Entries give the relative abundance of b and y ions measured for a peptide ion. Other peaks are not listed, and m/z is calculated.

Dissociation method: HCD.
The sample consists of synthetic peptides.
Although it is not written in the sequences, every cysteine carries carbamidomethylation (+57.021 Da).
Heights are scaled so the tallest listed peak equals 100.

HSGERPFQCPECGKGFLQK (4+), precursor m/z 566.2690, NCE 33
147.11	58	y(1)
225.10	39	b(2)
275.17	15	y(2)
284.14	8	b(5)^2
367.16	8	b(9)^3
388.26	9	y(3)
406.20	6	b(7)^2
469.25	20	y(8)^2
470.23	35	b(8)^2
550.24	100	b(9)^2
565.94	28	y(14)^3
567.26	7	b(5)
576.58	17	b(15)^3
582.30	15	y(10)^2
592.35	39	y(5)
625.61	16	b(16)^3
663.29	73	b(11)^2
664.32	9	b(6)
679.99	24	y(17)^3
705.99	11	b(18)^3
709.00	59	y(18)^3
743.30	25	b(12)^2
771.81	33	b(13)^2
777.46	28	y(7)
811.38	6	b(7)
835.86	19	b(14)^2
937.49	23	y(8)
1099.47	8	b(9)
1163.59	12	y(10)

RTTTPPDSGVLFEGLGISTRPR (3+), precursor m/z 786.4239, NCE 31
175.12	17	y(1)
272.17	33	y(2)
460.25	33	b(4)
478.79	67	y(9)^2
616.35	17	y(5)
769.38	83	b(7)
794.94	100	y(15)^2
913.44	50	b(9)
949.51	33	y(18)^2
956.56	17	y(9)
1012.51	50	b(10)
1101.08	33	y(21)^2
1125.59	33	b(11)

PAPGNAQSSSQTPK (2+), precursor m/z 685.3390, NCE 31
169.10	7	b(2)
244.17	13	y(2)
345.21	3	y(3)
560.30	2	y(5)
601.29	100	y(12)^2
636.81	9	y(13)^2
647.34	3	y(6)
734.37	8	y(7)
862.43	6	y(8)
933.46	4	y(9)
1047.51	2	y(10)
1104.53	4	y(11)
1201.58	8	y(12)

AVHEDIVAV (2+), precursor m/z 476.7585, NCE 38
118.09	49	y(1)
171.11	6	b(2)
189.12	38	y(2)
276.62	2	b(5)^2
308.17	33	b(3)
437.21	15	b(4)
552.24	100	b(5)
665.33	47	b(6)
764.39	7	b(7)

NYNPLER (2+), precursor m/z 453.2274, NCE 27
175.12	8	y(1)
257.65	10	y(4)^2
278.11	40	b(2)
304.16	5	y(2)
314.67	2	y(5)^2
392.16	9	b(3)
396.21	2	y(6)^2
417.25	3	y(3)
514.30	100	y(4)
628.34	98	y(5)
791.40	7	y(6)

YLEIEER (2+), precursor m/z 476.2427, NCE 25
175.12	3	y(1)
277.15	30	b(2)
304.16	7	y(2)
394.71	3	y(6)^2
406.20	9	b(3)
433.20	11	y(3)
546.29	25	y(4)
675.33	100	y(5)
788.41	18	y(6)

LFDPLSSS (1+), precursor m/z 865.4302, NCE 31
193.08	3	y(2)
261.16	8	b(2)
280.11	9	y(3)
376.19	38	b(3)
393.20	4	y(4)
473.24	25	b(4)
490.25	100	y(5)
586.32	18	b(5)
605.28	11	y(6)
673.36	16	b(6)
760.39	8	b(7)

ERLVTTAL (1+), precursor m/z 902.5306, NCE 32
203.14	17	y(2)
286.15	57	b(2)
399.24	22	b(3)
599.35	26	b(5)
700.40	22	b(6)
771.44	53	b(7)
773.49	100	y(7)

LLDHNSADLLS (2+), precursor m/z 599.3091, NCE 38
106.05	15	y(1)
110.07	38	imm. H
219.13	19	y(2)
227.18	18	b(2)
340.67	2	b(6)^2
342.20	3	b(3)
433.70	9	b(8)^2
479.26	14	b(4)
593.30	24	b(5)
680.34	11	b(6)
751.37	8	b(7)
866.40	100	b(8)
979.48	20	b(9)

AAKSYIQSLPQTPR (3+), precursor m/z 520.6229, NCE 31
143.08	2	b(2)
272.17	3	y(2)
299.67	21	y(5)^2
373.22	4	y(3)
381.71	3	b(7)^2
425.23	2	b(8)^2
501.28	6	y(4)
521.27	6	b(5)
598.33	100	y(5)
634.36	11	b(6)
711.41	3	y(6)
762.41	2	b(7)
798.45	13	y(7)
849.45	10	b(8)
926.51	1	y(8)